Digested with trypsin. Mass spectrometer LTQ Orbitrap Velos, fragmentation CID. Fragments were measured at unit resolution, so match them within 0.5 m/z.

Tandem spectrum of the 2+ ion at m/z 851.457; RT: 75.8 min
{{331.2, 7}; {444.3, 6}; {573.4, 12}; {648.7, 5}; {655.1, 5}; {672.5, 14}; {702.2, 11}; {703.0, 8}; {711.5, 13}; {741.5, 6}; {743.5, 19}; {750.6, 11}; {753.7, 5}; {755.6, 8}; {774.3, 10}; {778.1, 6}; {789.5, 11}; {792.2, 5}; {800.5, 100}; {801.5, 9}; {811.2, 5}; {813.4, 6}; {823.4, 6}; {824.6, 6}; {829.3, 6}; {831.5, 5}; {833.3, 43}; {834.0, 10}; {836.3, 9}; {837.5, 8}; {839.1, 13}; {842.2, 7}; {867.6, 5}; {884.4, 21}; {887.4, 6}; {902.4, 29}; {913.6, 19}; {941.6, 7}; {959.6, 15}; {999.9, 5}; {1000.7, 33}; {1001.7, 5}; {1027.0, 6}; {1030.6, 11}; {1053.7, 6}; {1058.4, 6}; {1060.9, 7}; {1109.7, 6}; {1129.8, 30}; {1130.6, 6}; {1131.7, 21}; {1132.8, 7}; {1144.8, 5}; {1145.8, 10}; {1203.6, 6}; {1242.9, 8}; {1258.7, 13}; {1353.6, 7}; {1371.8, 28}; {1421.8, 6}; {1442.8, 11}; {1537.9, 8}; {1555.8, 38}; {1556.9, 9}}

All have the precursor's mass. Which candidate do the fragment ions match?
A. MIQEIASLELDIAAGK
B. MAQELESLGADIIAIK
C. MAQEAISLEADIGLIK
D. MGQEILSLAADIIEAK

Option B. b and y ions that find a matching peak: 1 for A, 21 for B, 7 for C and 6 for D.

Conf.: 0.99
Ion assignments: {"y8": 800.5, "b15": 1555.8, "y10": 1000.7, "y11": 1129.8, "b8": 902.4, "b13 or y13": 1371.8, "b8-H2O": 884.4, "y7": 743.5, "y9": 913.6, "b9": 959.6, "y6": 672.5, "b12": 1258.7, "b5": 573.4, "y14(2+)": 750.6, "b6": 702.2, "b7": 789.5, "b10": 1030.6, "b14": 1442.8, "b11": 1145.8, "b15+i": 1556.9, "y8+i": 801.5, "b15-H2O": 1537.9, "y12": 1242.9, "b9-H2O": 941.6, "y4": 444.3, "y10+i": 1001.7}